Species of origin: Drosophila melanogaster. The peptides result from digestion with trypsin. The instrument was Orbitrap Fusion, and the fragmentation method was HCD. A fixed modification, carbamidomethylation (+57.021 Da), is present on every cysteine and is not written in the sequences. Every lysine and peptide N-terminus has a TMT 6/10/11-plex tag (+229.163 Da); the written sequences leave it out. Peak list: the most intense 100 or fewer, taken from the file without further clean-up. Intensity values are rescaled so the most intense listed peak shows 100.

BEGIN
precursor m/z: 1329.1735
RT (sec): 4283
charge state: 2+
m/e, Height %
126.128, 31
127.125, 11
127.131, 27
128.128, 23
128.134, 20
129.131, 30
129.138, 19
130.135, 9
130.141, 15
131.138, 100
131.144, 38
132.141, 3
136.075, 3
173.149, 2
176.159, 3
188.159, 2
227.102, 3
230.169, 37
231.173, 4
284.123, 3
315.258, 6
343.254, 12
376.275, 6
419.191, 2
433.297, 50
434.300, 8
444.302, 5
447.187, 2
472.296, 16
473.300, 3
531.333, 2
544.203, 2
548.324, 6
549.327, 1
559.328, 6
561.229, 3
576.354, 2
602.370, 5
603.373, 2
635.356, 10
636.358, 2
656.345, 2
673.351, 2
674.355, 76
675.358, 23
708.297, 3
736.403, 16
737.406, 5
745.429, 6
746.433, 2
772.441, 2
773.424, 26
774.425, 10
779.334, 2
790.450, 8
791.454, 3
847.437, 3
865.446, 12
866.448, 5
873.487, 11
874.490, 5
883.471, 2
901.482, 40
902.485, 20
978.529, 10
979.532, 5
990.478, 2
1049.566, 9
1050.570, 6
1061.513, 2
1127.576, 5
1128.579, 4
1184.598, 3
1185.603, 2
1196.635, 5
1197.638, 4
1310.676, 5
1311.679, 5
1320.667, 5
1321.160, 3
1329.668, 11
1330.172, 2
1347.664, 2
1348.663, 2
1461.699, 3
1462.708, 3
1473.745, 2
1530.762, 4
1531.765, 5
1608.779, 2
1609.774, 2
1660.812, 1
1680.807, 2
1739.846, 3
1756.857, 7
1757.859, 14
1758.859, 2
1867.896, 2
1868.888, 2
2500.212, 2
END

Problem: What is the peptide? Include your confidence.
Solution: LESDVQPEGYNFALETSDGK (secure, 99%)

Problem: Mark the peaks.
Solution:
* 126.128 = tag reporter
* 127.125 = tag reporter
* 127.131 = tag reporter
* 128.128 = tag reporter
* 128.134 = tag reporter
* 129.131 = tag reporter
* 129.138 = tag reporter
* 130.135 = tag reporter
* 130.141 = tag reporter
* 131.138 = tag reporter
* 131.144 = tag reporter
* 132.141 = tag reporter iso1
* 136.075 = Y immonium
* 227.102 = int. PE
* 230.169 = intact tag
* 231.173 = intact tag iso1
* 284.123 = int. PEG
* 315.258 = a1
* 343.254 = b1
* 376.275 = y1
* 433.297 = y2
* 434.300 = y2 iso1
* 444.302 = a2
* 447.187 = int. PEGY
* 472.296 = b2
* 473.300 = b2 iso1
* 531.333 = a3
* 548.324 = y3
* 549.327 = y3 iso1
* 559.328 = b3
* 561.229 = int. PEGYN
* 635.356 = y4
* 636.358 = y4 iso1
* 656.345 = b4-H2O
* 674.355 = b4
* 675.358 = b4 iso1
* 708.297 = int. PEGYNF
* 736.403 = y5
* 737.406 = y5 iso1
* 745.429 = a5
* 746.433 = a5 iso1
* 773.424 = b5
* 774.425 = b5 iso1
* 847.437 = y6-H2O
* 865.446 = y6
* 866.448 = y6 iso1
* 873.487 = a6
* 874.490 = a6 iso1
* 883.471 = b6-H2O
* 901.482 = b6
* 902.485 = b6 iso1
* 978.529 = y7
* 979.532 = y7 iso1
* 1049.566 = y8
* 1050.570 = y8 iso1
* 1127.576 = b8
* 1128.579 = b8 iso1
* 1184.598 = b9
* 1185.603 = b9 iso1
* 1196.635 = y9
* 1197.638 = y9 iso1
* 1310.676 = y10
* 1311.679 = y10 iso1
* 1320.667 = precursor-NH3++
* 1321.160 = precursor-NH3++ iso1
* 1347.664 = b10
* 1348.663 = b10 iso1
* 1461.699 = b11
* 1462.708 = b11 iso1
* 1473.745 = y11
* 1530.762 = y12
* 1531.765 = y12 iso1
* 1608.779 = b12
* 1609.774 = b12 iso1
* 1756.857 = y14
* 1867.896 = y15-NH3
* 1868.888 = y15-NH3 iso1

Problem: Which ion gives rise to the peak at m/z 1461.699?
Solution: The ion b11 accounts for m/z 1461.699: the first 11 residues (LESDVQPEGYN), charge 1+.

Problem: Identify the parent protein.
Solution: Cuticle protein DCP2 (Lcp65Ac, P92181), residues 31 to 50.

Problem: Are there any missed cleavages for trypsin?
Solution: No, none.

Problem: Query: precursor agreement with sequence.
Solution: The theoretical m/z is 1329.1710, which gives an error of +1.9 ppm.